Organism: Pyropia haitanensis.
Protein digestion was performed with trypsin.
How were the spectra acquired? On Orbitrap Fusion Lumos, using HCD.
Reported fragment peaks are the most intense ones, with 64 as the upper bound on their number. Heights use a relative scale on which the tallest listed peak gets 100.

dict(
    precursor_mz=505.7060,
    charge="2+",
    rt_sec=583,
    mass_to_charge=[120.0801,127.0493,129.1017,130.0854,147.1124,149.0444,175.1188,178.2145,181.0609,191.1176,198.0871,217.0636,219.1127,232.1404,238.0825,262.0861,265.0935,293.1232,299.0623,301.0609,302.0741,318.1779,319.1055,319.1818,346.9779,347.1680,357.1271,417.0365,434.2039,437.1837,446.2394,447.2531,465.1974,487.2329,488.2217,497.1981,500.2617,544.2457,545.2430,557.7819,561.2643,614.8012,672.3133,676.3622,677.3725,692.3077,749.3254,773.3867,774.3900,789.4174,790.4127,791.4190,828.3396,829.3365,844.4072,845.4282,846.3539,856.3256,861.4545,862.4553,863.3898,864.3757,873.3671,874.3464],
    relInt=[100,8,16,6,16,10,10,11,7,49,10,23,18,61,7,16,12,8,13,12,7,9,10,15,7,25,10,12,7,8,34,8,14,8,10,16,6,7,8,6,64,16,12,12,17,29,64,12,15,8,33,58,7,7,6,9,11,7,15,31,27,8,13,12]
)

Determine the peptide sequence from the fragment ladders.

A precursor at m/z 505.7060 with charge 2+ means a neutral mass of 1009.397 Da.

For the y series, read from the C-terminus and start from water plus a proton (19.018):
y1 175.1188: +156.1010 = R
y2 232.1404: +57.0216 = G
y3 347.1680: +115.0276 = D
y4 446.2394: +99.0714 = V
y5 561.2643: +115.0249 = D
y6 692.3077: +131.0434 = M
y7 749.3254: +57.0177 = G
Between the last y ion and the whole peptide (MH+): 261.08 = a gap, perhaps M(+15.99) + N

From a start of one proton (1.007), the b ions read from the N-terminal end:
b2 262.0861: +261.0788 = a gap, perhaps M(+15.99) + N
b3 319.1055: +57.0194 = G

Partial sequence: (261.0788 Da)GMDVDGR.

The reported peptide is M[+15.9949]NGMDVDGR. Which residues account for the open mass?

261.0788 = M[+15.9949]N (calculated 261.078)
Peptide mass: 1009.396 Da (calculated).

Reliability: 99%
Interpreted peaks: y7 (749.33), y5 (561.26), y2 (232.14), y4 (446.24), y6 (692.31), y3 (347.17), b2 (262.09), prec-NH3++ (497.20), y1 (175.12), b3 (319.11), b2-CH4SO (198.09)